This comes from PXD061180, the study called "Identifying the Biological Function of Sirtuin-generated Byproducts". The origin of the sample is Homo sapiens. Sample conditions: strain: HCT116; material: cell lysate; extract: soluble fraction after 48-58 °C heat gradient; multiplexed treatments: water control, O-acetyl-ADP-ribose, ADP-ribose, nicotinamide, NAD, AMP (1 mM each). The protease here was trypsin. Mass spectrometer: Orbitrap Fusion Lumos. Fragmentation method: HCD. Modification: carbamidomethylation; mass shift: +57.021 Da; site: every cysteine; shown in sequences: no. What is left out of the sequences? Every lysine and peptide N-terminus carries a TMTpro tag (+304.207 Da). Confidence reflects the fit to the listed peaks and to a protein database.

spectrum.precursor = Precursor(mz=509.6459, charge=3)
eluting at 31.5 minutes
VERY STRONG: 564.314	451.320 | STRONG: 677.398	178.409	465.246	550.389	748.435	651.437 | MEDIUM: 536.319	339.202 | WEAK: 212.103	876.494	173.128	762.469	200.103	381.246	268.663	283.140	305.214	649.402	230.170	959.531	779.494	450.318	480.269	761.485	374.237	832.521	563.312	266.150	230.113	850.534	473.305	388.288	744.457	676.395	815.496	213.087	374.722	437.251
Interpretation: CVLAQTVK
How sure: confident, 99%
Modifications: only the fixed ones
Molecular formula: C55[13C]14H121N13[15N]4O18S
Monoisotopic mass: 1525.9147 Da
Error: +0.7 ppm
Explained intensity: 79%
Backbone bonds with an ion: 7 of 7
Taxon: Homo sapiens
Annotated peaks: 200.103 -> int(AQ), 212.103 -> int(QT-H2O), 230.113 -> int(QT), 305.214 -> intact tag, 381.246 -> y4-H2O²⁺, 437.251 -> a1, 451.320 -> y1, 465.246 -> b1, 473.305 -> y6-H2O²⁺, 536.319 -> a2, 550.389 -> y2, 564.314 -> b2, 649.402 -> a3, 651.437 -> y3, 677.398 -> b3, 748.435 -> b4, 761.485 -> y4-H2O, 762.469 -> y4-NH3, 779.494 -> y4, 832.521 -> y5-H2O, 850.534 -> y5, 876.494 -> b5, 959.531 -> b6-H2O